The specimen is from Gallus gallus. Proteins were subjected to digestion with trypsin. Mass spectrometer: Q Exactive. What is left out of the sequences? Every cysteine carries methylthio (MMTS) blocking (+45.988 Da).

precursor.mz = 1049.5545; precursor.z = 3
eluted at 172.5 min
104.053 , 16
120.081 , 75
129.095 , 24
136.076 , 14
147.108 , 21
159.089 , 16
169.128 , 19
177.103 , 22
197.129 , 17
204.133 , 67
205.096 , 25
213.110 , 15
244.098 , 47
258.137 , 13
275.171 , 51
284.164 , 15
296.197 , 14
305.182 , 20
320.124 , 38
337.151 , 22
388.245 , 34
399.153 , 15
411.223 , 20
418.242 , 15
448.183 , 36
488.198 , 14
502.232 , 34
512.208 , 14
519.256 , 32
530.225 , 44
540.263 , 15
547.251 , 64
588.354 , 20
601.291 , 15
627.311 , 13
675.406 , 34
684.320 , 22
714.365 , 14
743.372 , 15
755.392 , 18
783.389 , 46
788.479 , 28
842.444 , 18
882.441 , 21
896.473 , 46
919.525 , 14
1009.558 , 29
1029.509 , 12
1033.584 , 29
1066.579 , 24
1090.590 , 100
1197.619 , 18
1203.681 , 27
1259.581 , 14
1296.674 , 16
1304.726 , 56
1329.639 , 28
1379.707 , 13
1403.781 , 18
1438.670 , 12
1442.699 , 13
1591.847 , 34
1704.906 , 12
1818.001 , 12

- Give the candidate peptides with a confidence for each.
  GFDQVPVVDESGVILGMVTLGNMLSSLLAGK [99%]

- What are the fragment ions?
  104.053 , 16 imm. M
120.081 , 75 imm. F
129.095 , 24 unknown
136.076 , 14 unknown
147.108 , 21 unknown
159.089 , 16 unknown
169.128 , 19 unknown
177.103 , 22 a2
197.129 , 17 int VP
204.133 , 67 y2
205.096 , 25 b2
213.110 , 15 unknown
244.098 , 47 unknown
258.137 , 13 unknown
275.171 , 51 y3
284.164 , 15 unknown
296.197 , 14 int VPV
305.182 , 20 unknown
320.124 , 38 b3
337.151 , 22 unknown
388.245 , 34 unknown
399.153 , 15 unknown
411.223 , 20 int PVVD
418.242 , 15 unknown
448.183 , 36 b4
488.198 , 14 unknown
502.232 , 34 unknown
512.208 , 14 unknown
519.256 , 32 a5
530.225 , 44 b5-NH3
540.263 , 15 int PVVDE
547.251 , 64 b5
588.354 , 20 unknown
601.291 , 15 unknown
627.311 , 13 unknown
675.406 , 34 y7
684.320 , 22 unknown
714.365 , 14 unknown
743.372 , 15 b7
755.392 , 18 unknown
783.389 , 46 unknown
788.479 , 28 y8
842.444 , 18 b8
882.441 , 21 unknown
896.473 , 46 unknown
919.525 , 14 y9
1009.558 , 29 unknown
1029.509 , 12 unknown
1033.584 , 29 y10
1066.579 , 24 unknown
1090.590 , 100 y11
1197.619 , 18 unknown
1203.681 , 27 y12
1259.581 , 14 unknown
1296.674 , 16 unknown
1304.726 , 56 y13
1329.639 , 28 b13
1379.707 , 13 unknown
1403.781 , 18 y14
1438.670 , 12 unknown
1442.699 , 13 b14
1591.847 , 34 y16
1704.906 , 12 y17
1818.001 , 12 y18

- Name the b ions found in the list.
  b2, b3, b4, b5, b7, b8, b13 and b14.

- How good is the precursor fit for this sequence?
  Calculation gives m/z 1049.5540, hence an error of +0.4 ppm.

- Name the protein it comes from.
  Cystathionine beta-synthase (CBS, A0A8V0Y6C9), residues 469 to 499.